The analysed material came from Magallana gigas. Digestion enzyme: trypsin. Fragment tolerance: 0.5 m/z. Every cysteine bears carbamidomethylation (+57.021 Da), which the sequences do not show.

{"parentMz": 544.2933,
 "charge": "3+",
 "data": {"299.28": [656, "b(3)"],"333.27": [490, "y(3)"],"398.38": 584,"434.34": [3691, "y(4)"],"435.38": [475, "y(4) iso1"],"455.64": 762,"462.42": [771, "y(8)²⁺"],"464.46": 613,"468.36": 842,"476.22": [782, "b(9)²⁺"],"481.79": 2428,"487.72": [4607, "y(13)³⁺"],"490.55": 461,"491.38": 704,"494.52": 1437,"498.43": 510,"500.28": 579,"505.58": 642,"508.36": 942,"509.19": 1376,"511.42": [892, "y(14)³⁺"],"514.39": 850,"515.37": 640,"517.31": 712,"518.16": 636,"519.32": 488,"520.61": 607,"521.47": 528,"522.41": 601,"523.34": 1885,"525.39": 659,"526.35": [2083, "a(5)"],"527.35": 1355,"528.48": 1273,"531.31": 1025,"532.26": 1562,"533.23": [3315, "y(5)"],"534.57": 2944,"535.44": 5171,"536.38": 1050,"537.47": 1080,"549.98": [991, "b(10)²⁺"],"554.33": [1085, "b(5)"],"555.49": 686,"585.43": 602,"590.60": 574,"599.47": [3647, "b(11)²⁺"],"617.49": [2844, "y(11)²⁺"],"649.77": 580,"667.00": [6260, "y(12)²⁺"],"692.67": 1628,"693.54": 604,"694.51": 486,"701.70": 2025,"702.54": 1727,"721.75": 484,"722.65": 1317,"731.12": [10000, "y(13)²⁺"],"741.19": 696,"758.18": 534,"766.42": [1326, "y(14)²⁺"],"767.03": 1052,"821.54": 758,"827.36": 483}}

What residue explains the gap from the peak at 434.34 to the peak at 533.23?
The spacing of 98.89 matches valine (V), whose residue mass is 99.07.

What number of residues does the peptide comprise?
It has 15 residues.

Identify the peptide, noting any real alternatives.
VAQVRPGENFVTSAR
Assignment confidence: 0.99

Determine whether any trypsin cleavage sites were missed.
There are none.

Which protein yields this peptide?
39S ribosomal protein L1, mitochondrial (A0A8W8MFF3), residues 285 to 299.